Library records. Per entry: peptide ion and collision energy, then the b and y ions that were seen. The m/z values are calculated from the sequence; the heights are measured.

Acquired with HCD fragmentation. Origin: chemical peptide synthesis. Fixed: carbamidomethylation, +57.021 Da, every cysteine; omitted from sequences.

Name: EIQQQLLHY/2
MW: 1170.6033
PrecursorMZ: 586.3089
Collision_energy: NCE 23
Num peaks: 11
182.081 100 y1
243.134 14 b2
319.140 23 y2
371.193 9 b3
432.224 18 y3
465.246 36 y7++
545.308 27 y4
673.367 27 y5
801.425 41 y6
929.484 23 y7
990.537 18 b8

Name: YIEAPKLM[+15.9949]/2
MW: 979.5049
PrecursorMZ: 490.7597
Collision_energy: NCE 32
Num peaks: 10
166.053 10 y1
252.646 5 y4++
277.155 24 b2
279.137 16 y2
406.197 6 b3
407.232 9 y3
504.285 100 y4
575.322 30 y5
704.365 43 y6
817.449 5 y7

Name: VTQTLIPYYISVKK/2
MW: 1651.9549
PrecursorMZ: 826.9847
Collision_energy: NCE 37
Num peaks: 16
147.113 5 y1
201.123 9 b2
275.208 15 y2
329.182 6 b3
374.276 6 y3
430.230 18 b4
461.308 29 y4
499.289 4 y8++
543.314 8 b5
574.392 13 y5
737.456 11 y6
900.519 6 y7
997.572 100 y8
1110.656 25 y9
1223.740 9 y10
1324.787 10 y11

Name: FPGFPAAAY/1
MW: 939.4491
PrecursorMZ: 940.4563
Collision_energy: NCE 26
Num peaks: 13
182.081 1 y1
245.128 3 b2
302.150 12 b3
324.155 3 y3
449.218 19 b4
492.245 100 y5
546.271 4 b5
617.308 17 b6
639.314 7 y6
688.345 33 b7
696.335 4 y7
759.382 32 b8
793.388 17 y8

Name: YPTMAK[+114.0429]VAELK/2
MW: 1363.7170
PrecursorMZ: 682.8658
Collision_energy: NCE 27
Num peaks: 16
147.113 20 y1
260.197 30 y2
261.123 14 b2
362.171 9 b3
389.239 12 y3
460.277 14 y4
552.808 17 y9++
559.345 10 y5
601.334 100 y10++
609.813 7 b10++
801.483 16 y6
806.387 9 b6
872.520 30 y7
1003.560 30 y8
1104.608 47 y9
1218.619 10 b10

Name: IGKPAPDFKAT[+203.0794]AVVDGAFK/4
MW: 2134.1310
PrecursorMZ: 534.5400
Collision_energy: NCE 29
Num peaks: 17
147.113 19 y1
171.113 9 b2
294.181 34 y2
299.208 73 b3
365.218 3 y3
396.261 8 b4
422.240 72 y4
467.298 29 b5
477.774 16 b9++
513.293 44 b10++
537.267 59 y5
636.335 89 y6
679.377 100 b7
735.404 64 y7
806.441 62 y8
826.446 50 b8
954.541 16 b9

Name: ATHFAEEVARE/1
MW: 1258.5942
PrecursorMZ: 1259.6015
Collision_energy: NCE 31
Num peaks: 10
310.151 46 b3
457.219 55 b4
474.267 52 y4
528.257 39 b5
603.310 54 y5
657.299 39 b6
786.342 100 b7
885.410 82 b8
956.447 43 b9
1112.548 57 b10

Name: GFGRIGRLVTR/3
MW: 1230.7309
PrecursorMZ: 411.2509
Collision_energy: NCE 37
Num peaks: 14
175.119 100 y1
205.097 18 b2
276.167 27 y2
322.714 3 y5++
351.224 12 y6++
372.717 36 b7++
375.235 33 y3
407.767 33 y7++
418.220 12 b4
429.259 6 b8++
478.793 6 b9++
488.319 39 y4
529.317 3 b10++
588.325 6 b6

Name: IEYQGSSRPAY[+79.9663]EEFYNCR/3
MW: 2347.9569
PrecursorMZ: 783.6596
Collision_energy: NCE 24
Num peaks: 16
243.134 40 b2
406.197 8 b3
449.193 3 y3
534.256 4 b4
612.256 6 y4
714.768 5 y10++
759.324 7 y5
792.819 3 y11++
795.827 4 b13++
836.335 9 y12++
879.851 10 y13++
908.361 83 y14++
921.442 4 b8
972.391 16 y15++
1053.922 100 y16++
1118.444 19 y17++

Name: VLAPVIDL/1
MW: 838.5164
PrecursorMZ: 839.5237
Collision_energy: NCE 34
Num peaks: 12
132.102 2 y1
213.160 31 b2
247.129 13 y2
284.197 16 b3
360.213 27 y3
381.250 38 b4
459.281 2 y4
480.318 30 b5
556.334 100 y5
593.402 8 b6
627.371 18 y6
708.429 3 b7

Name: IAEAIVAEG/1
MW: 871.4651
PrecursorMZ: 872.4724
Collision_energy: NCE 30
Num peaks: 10
185.128 20 b2
205.082 3 y2
276.119 4 y3
314.171 34 b3
375.187 2 y4
385.208 100 b4
488.271 1 y5
498.292 30 b5
597.361 10 b6
668.398 4 b7

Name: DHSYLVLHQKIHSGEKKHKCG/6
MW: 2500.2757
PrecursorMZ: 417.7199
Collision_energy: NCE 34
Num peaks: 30
236.070 45 y2
251.116 12 y4++
253.093 100 b2
315.163 8 y5++
340.125 71 b3
344.175 2 y9+++
364.165 20 y3
379.211 20 y6++
389.861 12 y10+++
414.716 8 b7++
427.556 4 y11+++
443.732 4 y7++
470.254 8 y12+++
501.224 23 y4
503.188 41 b4
512.940 6 y13+++
515.759 29 y9++
547.275 6 b9++
558.627 57 y14+++
584.288 19 y10++
596.321 13 y15+++
616.273 11 b5
629.319 8 y5
640.830 6 y11++
704.878 7 y12++
757.414 2 y6
768.907 7 y13++
837.436 2 y14++
943.478 2 y8
1030.510 3 y9